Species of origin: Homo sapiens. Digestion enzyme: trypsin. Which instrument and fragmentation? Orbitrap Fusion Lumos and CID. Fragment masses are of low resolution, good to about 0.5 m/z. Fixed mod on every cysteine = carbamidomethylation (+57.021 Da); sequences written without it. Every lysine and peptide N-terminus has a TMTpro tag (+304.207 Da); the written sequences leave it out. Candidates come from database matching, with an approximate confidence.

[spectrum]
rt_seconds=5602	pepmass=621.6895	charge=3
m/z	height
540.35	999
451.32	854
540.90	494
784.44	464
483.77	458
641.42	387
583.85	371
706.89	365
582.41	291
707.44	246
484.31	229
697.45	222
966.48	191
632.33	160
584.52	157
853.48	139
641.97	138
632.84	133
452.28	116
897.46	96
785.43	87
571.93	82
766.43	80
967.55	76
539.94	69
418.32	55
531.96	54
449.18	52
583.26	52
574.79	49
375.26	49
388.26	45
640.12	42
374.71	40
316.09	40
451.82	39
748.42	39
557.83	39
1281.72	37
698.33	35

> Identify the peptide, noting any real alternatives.
ISFSNIISDMK
How sure: 99%
Other contenders: none found

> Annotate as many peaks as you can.
ion	m/z
y1	451.32
y2	582.41
y3	697.45
y4	784.44
y5	897.46
y5++	449.18
b1	418.32
b5	853.48
b6	966.48
b6++	483.77
b7++	540.35
b8++	583.85
b9	1281.72
b9++	641.42
b10++	706.89
y4-H2O	766.43
b8-H2O++	574.79
b9-H2O++	632.33
y2 13C	583.26
y3 13C	698.33
y4 13C	785.43
b6 13C	967.55

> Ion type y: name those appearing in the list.
y1, y2, y3, y4 and y5.